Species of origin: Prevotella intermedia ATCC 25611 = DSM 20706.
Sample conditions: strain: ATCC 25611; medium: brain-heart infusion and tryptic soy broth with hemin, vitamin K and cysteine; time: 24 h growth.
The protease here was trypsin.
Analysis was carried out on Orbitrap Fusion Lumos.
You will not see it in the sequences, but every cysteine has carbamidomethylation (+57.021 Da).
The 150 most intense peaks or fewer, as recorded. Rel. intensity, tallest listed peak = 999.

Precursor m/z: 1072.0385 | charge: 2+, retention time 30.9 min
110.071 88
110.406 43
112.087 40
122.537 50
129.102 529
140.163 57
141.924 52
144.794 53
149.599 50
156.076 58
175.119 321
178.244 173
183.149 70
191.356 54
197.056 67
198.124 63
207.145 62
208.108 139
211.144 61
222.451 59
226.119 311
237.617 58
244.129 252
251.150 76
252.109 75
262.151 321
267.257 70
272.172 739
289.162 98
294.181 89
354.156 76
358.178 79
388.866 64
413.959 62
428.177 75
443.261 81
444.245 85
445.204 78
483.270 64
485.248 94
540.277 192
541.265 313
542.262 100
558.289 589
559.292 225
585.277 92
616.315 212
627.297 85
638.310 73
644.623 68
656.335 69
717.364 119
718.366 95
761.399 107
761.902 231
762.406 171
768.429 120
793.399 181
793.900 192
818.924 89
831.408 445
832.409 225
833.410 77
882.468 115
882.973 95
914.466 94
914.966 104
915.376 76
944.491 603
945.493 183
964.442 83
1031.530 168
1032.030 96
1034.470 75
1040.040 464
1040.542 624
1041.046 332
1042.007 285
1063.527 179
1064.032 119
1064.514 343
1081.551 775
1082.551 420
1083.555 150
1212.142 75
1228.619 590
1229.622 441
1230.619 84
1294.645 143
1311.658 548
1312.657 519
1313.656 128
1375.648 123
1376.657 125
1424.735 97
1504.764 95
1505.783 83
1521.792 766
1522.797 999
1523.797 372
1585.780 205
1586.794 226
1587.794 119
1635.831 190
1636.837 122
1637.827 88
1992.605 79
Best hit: LSDKNPIM(ox)FHLNTNNVNR
Conf.: 99%
Modified residues: oxidation on M8
Elemental formula: C91H147N29O29S
Mass error: -0.7 ppm
Share of listed intensity explained: 70%
Order not fixed by the main ion series: L1-D3, P6-I7, N14-V16
Identified fragments:
| m/z | ion |
|---|---|
| 110.071 | imm(H) |
| 112.087 | imm(R-NH3) |
| 175.119 | y1 |
| 289.162 | y2 |
| 358.178 | internal-PIM(ox) |
| 444.245 | b4 |
| 445.204 | internal-SDKN |
| 485.248 | y4-NH3 |
| 540.277 | b5-H2O |
| 541.265 | b5-NH3 |
| 558.289 | b5 |
| 559.292 | b5 13C |
| 616.315 | y5 |
| 638.310 | b6-NH3 |
| 717.364 | y6 |
| 718.366 | y6 13C |
| 761.399 | y13-CH4SO++ |
| 768.429 | b7 |
| 793.399 | y13++ |
| 793.900 | y13++ 13C |
| 831.408 | y7 |
| 832.409 | y7 13C |
| 833.410 | y7 13C2 |
| 882.468 | y15-CH4SO++ |
| 882.973 | y15-CH4SO++ 13C |
| 914.466 | y15++ |
| 914.966 | y15++ 13C |
| 944.491 | y8 |
| 945.493 | y8 13C |
| 1040.040 | prec-CH4SO++ |
| 1040.542 | prec-CH4SO++ 13C |
| 1041.046 | prec-CH4SO++ 13C2 |
| 1063.527 | prec-NH3++ |
| 1064.032 | prec-NH3++ 13C |
| 1064.514 | y9-NH3 |
| 1081.551 | y9 |
| 1082.551 | y9 13C |
| 1083.555 | y9 13C2 |
| 1228.619 | y10 |
| 1229.622 | y10 13C |
| 1230.619 | y10 13C2 |
| 1311.658 | y11-CH4SO |
| 1312.657 | y11-CH4SO 13C |
| 1313.656 | y11-CH4SO 13C2 |
| 1375.648 | y11 |
| 1376.657 | y11 13C |
| 1424.735 | y12-CH4SO |
| 1521.792 | y13-CH4SO |
| 1522.797 | y13-CH4SO 13C |
| 1523.797 | y13-CH4SO 13C2 |
| 1585.780 | y13 |
| 1586.794 | y13 13C |
| 1587.794 | y13 13C2 |
| 1635.831 | y14-CH4SO |
| 1636.837 | y14-CH4SO 13C |
| 1637.827 | y14-CH4SO 13C2 |